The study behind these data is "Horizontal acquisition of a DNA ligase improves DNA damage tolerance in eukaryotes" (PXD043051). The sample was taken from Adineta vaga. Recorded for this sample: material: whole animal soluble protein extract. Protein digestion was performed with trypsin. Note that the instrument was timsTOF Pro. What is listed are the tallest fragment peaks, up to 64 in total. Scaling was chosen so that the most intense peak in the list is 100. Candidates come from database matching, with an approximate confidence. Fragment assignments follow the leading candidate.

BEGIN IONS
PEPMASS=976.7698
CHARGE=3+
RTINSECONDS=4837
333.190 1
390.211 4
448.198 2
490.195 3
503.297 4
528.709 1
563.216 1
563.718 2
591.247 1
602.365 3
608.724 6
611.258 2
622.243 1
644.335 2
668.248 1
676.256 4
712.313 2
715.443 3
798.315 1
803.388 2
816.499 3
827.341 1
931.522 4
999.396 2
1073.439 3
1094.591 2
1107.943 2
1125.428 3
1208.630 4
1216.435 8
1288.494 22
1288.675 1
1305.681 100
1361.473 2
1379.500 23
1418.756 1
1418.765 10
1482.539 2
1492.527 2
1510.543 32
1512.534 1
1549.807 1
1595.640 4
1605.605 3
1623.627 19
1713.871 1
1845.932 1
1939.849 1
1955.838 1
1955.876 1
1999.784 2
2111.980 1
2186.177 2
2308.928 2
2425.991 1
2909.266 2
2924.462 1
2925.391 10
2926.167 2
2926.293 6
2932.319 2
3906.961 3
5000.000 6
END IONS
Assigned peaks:
| m/z | ion |
|---|---|
| 333.190 | y3 |
| 390.211 | y4 |
| 448.198 | b3 |
| 490.195 | int PNYD |
| 503.297 | y5 |
| 528.709 | b8++ |
| 602.365 | y6 |
| 608.724 | b9++ |
| 611.258 | b4 |
| 644.335 | y12-H2O++ |
| 712.313 | b5 |
| 715.443 | y7 |
| 816.499 | y8 |
| 827.341 | b6 |
| 931.522 | y9 |
| 999.396 | b15++ |
| 1094.591 | y10 |
| 1208.630 | y11 |
| 1216.435 | b9 |
| 1288.675 | y12-NH3 |
| 1305.681 | y12 |
| 1361.473 | b10-H2O |
| 1379.500 | b10 |
| 1418.765 | y13 |
| 1482.539 | a11 |
| 1492.527 | b11-H2O |
| 1510.543 | b11 |
| 1549.807 | y14 |
| 1595.640 | a12 |
| 1605.605 | b12-H2O |
| 1623.627 | b12 |
| 2308.928 | b18-H2O |
| 2425.991 | b19 |
Sequence: HFYYTDDNC[Carbamidomethyl]YMIPNYDTIVLGGTR
Confidence in the match: 99%
PTMs: carbamidomethylation on C9; Intensity explained: 74%; Backbone bonds with an ion: 18 of 23